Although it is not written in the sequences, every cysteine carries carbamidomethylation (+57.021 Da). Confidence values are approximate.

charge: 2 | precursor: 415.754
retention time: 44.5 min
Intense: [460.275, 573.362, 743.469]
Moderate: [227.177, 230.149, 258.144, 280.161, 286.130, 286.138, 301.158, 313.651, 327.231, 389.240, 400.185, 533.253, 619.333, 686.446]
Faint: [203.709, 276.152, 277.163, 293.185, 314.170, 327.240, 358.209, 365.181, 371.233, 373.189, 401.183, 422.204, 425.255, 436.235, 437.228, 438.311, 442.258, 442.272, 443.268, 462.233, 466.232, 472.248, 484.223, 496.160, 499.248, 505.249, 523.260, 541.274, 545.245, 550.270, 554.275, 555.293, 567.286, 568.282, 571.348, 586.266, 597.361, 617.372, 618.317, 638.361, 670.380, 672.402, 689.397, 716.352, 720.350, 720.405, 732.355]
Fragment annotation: 276.152 -> y2 +EK; 389.240 -> y3 +L; 460.275 -> y4 +A; 573.362 -> y5 +L; 686.446 -> y6 +I; 743.469 -> y7 +G; 258.144 -> b3 +SGI; 371.233 -> b4 +L; 442.272 -> b5 +A; 230.149 -> a3; 227.177 -> internal IL; 314.170 -> internal ALE
Possible peptides:
#1 SGILALEK | 99%
Modifications: none; Elemental formula: C37H67N9O12; Calculated monoisotopic mass: 829.4909 Da; Share of listed intensity explained: 56%; Residues the ladder does not order: E7-K8

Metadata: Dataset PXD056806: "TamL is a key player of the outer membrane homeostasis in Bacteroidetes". The sample was taken from Flavobacterium johnsoniae. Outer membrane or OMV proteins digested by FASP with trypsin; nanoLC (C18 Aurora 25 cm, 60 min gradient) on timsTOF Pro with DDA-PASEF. Experimental condition: medium: CYE medium. Protein cleavage by trypsin. Which instrument? timsTOF Pro.